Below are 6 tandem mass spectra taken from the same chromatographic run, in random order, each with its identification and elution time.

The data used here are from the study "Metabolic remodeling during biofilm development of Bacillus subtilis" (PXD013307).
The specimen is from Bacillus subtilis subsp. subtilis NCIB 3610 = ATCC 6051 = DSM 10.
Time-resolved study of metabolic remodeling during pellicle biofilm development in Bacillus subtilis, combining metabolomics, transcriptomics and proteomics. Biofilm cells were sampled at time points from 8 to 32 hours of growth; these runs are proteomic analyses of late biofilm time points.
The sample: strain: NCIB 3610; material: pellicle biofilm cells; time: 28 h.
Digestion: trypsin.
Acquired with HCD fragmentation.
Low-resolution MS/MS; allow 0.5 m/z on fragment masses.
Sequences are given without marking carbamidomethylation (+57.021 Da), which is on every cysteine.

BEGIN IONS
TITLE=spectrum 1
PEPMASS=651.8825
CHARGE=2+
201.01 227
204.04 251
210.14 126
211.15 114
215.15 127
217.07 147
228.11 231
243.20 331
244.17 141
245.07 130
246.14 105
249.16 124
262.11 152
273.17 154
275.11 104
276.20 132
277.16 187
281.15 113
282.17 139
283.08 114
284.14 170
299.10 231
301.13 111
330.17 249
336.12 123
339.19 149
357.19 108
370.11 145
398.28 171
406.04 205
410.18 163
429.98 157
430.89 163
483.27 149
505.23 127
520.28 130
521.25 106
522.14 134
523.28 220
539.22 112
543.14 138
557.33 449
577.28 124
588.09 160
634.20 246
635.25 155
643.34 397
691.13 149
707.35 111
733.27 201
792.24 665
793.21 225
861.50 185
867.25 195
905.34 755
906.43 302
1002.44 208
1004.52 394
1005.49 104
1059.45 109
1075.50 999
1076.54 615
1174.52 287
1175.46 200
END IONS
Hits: {"KVAVLTNGTLMR": "99%"}
Assignments:
m/z 210.14: b2-H2O
m/z 228.11: b2
m/z 281.15: b3-H2O
m/z 282.17: b3-NH3
m/z 299.10: b3
m/z 370.11: a4
m/z 398.28: b4
m/z 483.27: a5
m/z 520.28: y4
m/z 577.28: y5
m/z 691.13: y6
m/z 792.24: y7
m/z 793.21: y7 iso1
m/z 905.34: y8
m/z 906.43: y8 iso1
m/z 1004.52: y9
m/z 1005.49: y9 iso1
m/z 1075.50: y10
m/z 1076.54: y10 iso1
m/z 1174.52: y11
m/z 1175.46: y11 iso1
Eluted at 32.5 min

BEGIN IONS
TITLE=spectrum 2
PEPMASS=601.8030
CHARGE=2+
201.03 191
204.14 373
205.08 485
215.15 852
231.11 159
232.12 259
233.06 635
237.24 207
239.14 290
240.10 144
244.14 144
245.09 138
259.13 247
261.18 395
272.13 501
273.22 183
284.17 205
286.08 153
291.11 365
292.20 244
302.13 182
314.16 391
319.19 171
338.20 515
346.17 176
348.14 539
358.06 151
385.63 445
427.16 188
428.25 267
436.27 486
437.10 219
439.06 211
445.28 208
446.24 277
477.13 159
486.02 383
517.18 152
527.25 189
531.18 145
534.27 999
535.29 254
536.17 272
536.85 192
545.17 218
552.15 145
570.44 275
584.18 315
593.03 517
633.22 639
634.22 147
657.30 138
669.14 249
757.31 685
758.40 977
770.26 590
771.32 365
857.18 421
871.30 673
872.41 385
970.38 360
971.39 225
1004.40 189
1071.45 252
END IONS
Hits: {"MTVTHVWSGGK": "99%"}
Assignments:
m/z 204.14: y2
m/z 205.08: a2
m/z 233.06: b2
m/z 244.14: y3-NH3
m/z 261.18: y3
m/z 314.16: b3-H2O
m/z 348.14: y4
m/z 385.63: y7^2
m/z 436.27: y8^2
m/z 486.02: y9^2
m/z 517.18: y5-NH3
m/z 534.27: y5
m/z 535.29: y5 iso1
m/z 536.17: y10^2
m/z 552.15: b5-H2O
m/z 593.03: parent-H2O^2
m/z 633.22: y6
m/z 634.22: y6 iso1
m/z 669.14: b6
m/z 770.26: y7
m/z 771.32: y7 iso1
m/z 871.30: y8
m/z 872.41: y8 iso1
m/z 970.38: y9
m/z 971.39: y9 iso1
m/z 1071.45: y10
Eluted at 27.7 min

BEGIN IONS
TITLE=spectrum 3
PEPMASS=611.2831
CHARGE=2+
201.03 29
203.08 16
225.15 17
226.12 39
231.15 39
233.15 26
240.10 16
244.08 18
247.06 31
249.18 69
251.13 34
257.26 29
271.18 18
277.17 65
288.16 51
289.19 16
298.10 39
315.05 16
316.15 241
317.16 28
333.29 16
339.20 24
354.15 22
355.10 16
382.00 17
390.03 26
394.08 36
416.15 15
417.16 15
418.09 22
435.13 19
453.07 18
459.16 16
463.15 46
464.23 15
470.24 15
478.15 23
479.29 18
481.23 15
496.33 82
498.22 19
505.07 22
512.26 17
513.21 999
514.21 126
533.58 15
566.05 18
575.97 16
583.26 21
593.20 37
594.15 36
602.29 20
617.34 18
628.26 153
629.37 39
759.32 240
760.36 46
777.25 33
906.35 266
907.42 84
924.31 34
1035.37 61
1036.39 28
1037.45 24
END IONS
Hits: {"DAEFMDPQLR": "99%"}
Assignments:
m/z 288.16: y2
m/z 298.10: b3-H2O
m/z 316.15: b3
m/z 416.15: y3
m/z 463.15: b4
m/z 464.23: b4 iso1
m/z 496.33: y4-NH3
m/z 513.21: y4
m/z 514.21: y4 iso1
m/z 594.15: b5
m/z 602.29: parent-H2O^2
m/z 628.26: y5
m/z 629.37: y5 iso1
m/z 759.32: y6
m/z 760.36: y6 iso1
m/z 906.35: y7
m/z 907.42: y7 iso1
m/z 1035.37: y8
m/z 1036.39: y8 iso1
Eluted at 37.6 min

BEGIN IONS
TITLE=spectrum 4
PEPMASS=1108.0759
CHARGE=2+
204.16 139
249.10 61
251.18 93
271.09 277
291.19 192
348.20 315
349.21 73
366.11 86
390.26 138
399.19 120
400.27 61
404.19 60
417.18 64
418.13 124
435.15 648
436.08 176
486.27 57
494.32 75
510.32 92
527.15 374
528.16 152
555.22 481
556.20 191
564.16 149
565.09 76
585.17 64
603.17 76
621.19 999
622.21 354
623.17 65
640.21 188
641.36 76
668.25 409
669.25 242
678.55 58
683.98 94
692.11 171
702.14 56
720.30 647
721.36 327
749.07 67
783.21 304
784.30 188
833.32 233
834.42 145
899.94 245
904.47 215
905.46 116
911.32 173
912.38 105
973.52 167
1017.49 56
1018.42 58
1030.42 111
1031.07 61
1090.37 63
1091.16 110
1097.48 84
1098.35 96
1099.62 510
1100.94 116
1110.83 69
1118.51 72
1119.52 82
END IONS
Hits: {"GVNFHLDKGETLAIVGESGSGK": "99%"}
Assignments:
m/z 204.16: y2
m/z 271.09: b3
m/z 291.19: y3
m/z 348.20: y4
m/z 417.18: y5-H2O
m/z 418.13: b4
m/z 435.15: y5
m/z 436.08: y5 iso1
m/z 555.22: b5
m/z 556.20: b5 iso1
m/z 564.16: y6
m/z 603.17: y7-H2O
m/z 621.19: y7
m/z 622.21: y7 iso1
m/z 640.21: a6
m/z 668.25: b6
m/z 720.30: y8
m/z 721.36: y8 iso1
m/z 783.21: b7
m/z 784.30: b7 iso1
m/z 833.32: y9
m/z 834.42: y9 iso1
m/z 899.94: y18^2
m/z 904.47: y10
m/z 905.46: y10 iso1
m/z 911.32: b8
m/z 912.38: b8 iso1
m/z 1017.49: y11
m/z 1097.48: b10
m/z 1118.51: y12
Eluted at 39.8 min

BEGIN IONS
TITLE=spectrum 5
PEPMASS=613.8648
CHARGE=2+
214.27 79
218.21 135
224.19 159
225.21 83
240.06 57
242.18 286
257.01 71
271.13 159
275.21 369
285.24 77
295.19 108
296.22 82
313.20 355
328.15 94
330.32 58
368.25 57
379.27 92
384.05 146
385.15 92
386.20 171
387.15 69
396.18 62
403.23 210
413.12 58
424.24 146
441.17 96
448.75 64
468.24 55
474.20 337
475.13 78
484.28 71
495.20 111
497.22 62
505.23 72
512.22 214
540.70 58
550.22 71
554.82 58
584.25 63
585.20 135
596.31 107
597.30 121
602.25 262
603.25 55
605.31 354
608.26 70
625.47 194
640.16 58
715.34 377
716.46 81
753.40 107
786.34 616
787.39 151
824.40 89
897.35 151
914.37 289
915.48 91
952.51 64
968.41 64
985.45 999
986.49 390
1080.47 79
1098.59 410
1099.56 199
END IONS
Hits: {"KLAQAIQAQGAK": "99%"}
Assignments:
m/z 214.27: a2
m/z 218.21: y2
m/z 224.19: b2-H2O
m/z 242.18: b2
m/z 275.21: y3
m/z 285.24: a3
m/z 295.19: b3-H2O
m/z 313.20: b3
m/z 386.20: y4-NH3
m/z 403.23: y4
m/z 424.24: b4-NH3
m/z 441.17: b4
m/z 474.20: y5
m/z 475.13: y5 iso1
m/z 484.28: a5
m/z 495.20: b5-NH3
m/z 505.23: b10^2
m/z 512.22: b5
m/z 584.25: y6-H2O
m/z 585.20: y6-NH3
m/z 602.25: y6
m/z 603.25: y6 iso1
m/z 608.26: b6-NH3
m/z 625.47: b6
m/z 715.34: y7
m/z 716.46: y7 iso1
m/z 753.40: b7
m/z 786.34: y8
m/z 787.39: y8 iso1
m/z 824.40: b8
m/z 914.37: y9
m/z 915.48: y9 iso1
m/z 952.51: b9
m/z 968.41: y10-NH3
m/z 985.45: y10
m/z 986.49: y10 iso1
m/z 1080.47: b11
m/z 1098.59: y11
m/z 1099.56: y11 iso1
Eluted at 20.4 min

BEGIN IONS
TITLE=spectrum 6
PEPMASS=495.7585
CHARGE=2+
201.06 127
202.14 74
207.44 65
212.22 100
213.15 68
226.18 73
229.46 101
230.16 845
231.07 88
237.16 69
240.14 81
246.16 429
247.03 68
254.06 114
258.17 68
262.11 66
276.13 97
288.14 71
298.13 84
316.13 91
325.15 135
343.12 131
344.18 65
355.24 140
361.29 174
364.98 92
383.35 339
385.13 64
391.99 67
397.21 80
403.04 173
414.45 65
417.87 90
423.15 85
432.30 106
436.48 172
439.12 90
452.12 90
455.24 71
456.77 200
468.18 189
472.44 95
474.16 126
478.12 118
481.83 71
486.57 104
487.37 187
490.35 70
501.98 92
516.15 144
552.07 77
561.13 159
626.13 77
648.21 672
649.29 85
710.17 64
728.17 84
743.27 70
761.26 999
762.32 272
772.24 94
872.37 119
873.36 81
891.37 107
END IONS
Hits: {"TQLSAEDVK": "99%"}
Assignments:
m/z 230.16: b2
m/z 246.16: y2
m/z 325.15: b3-H2O
m/z 343.12: b3
m/z 361.29: y3
m/z 486.57: parent-H2O^2
m/z 490.35: y4
m/z 561.13: y5
m/z 648.21: y6
m/z 649.29: y6 iso1
m/z 728.17: b7-NH3
m/z 743.27: y7-H2O
m/z 761.26: y7
m/z 762.32: y7 iso1
m/z 872.37: y8-NH3
m/z 873.36: y8-NH3 iso1
Eluted at 22.0 min